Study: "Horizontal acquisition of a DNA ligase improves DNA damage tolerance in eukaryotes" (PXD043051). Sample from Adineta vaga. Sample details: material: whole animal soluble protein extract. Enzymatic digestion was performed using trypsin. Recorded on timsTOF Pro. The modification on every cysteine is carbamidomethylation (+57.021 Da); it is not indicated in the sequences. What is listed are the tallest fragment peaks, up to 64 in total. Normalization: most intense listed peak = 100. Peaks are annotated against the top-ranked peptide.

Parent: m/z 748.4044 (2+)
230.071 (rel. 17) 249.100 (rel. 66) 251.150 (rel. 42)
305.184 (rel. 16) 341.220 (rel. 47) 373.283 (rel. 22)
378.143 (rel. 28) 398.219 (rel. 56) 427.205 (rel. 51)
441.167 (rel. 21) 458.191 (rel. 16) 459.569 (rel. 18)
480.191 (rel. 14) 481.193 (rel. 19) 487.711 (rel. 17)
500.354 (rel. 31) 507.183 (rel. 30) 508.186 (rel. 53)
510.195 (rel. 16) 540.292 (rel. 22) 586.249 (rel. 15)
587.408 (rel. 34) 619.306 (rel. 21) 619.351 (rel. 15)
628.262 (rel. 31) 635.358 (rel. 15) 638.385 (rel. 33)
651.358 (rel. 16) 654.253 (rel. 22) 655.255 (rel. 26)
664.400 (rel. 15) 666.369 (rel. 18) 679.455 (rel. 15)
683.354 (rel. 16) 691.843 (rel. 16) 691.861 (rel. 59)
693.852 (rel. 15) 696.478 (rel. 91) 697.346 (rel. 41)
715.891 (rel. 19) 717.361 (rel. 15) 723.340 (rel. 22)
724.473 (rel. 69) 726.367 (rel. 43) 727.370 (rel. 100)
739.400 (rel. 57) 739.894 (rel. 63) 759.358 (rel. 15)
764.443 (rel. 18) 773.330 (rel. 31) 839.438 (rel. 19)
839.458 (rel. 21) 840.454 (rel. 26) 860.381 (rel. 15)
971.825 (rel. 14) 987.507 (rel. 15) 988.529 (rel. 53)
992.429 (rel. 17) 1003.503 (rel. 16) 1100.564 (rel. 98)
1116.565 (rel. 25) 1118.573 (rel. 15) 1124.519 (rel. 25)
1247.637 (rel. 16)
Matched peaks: 373.283 = y3+, 724.473 = y6+, 691.861 = y11++, 458.191 = b4+, 586.249 = b5+, 683.354 = y11-NH3++, 441.167 = b4-NH3+, 992.429 = b8-H2O+, 739.400 = parent-H2O++, 739.894 = parent-NH3++
Proposed peptides: {"INDDQWHTILIK": "98%"}
Theoretical neutral mass: 1494.7831 Da | Precursor error: +7.5 ppm | Bond coverage: 5 of 11 | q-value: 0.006 | Observed mass: 1494.794 Da | Stretches of unproven order: N2-D4, H7-I9, L10-K12